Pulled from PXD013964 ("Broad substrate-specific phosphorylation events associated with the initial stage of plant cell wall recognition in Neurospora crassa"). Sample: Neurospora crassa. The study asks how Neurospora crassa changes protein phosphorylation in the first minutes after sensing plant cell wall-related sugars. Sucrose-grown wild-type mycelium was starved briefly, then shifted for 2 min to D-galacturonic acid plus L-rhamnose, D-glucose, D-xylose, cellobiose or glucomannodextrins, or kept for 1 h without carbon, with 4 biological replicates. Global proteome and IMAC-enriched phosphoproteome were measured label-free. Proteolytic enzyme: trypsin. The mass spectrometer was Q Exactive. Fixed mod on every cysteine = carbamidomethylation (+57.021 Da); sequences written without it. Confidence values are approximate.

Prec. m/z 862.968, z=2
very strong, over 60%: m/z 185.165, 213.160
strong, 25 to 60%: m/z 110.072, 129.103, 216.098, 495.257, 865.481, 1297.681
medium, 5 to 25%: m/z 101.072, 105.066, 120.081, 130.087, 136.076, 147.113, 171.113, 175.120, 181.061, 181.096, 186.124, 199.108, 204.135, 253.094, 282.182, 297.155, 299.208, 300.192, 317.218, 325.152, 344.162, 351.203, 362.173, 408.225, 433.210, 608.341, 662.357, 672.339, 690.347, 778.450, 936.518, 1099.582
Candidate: LVSQPTYASGLISGFGK (confidence 0.99)
Mods: none; Molecular formula: C79H125N19O24; Monoisotopic mass: 1723.9145 Da; Cleavages seen: 13 of 16; Protein: Mitochondrial phosphate carrier protein (NCU05390, Q1K8S4); Residues: 155-171; Species: Neurospora crassa; Measured neutral mass: 1723.921 Da
Fragment ions:
* 101.072 = immonium Q
* 120.081 = immonium F
* 129.103 = y1-H2O
* 130.087 = y1-NH3
* 136.076 = immonium Y
* 147.113 = y1
* 171.113 = internal GL
* 181.096 = internal PT-H2O
* 185.165 = a2
* 186.124 = y2-H2O
* 199.108 = internal PT
* 204.135 = y2
* 213.160 = b2
* 216.098 = internal SQ
* 282.182 = b3-H2O
* 300.192 = b3
* 344.162 = internal PTY-H2O
* 351.203 = y3
* 362.173 = internal PTY
* 408.225 = y4
* 433.210 = internal PTYA
* 495.257 = y5
* 608.341 = y6
* 778.450 = y8
* 865.481 = y9
* 936.518 = y10
* 1099.582 = y11
* 1297.681 = y13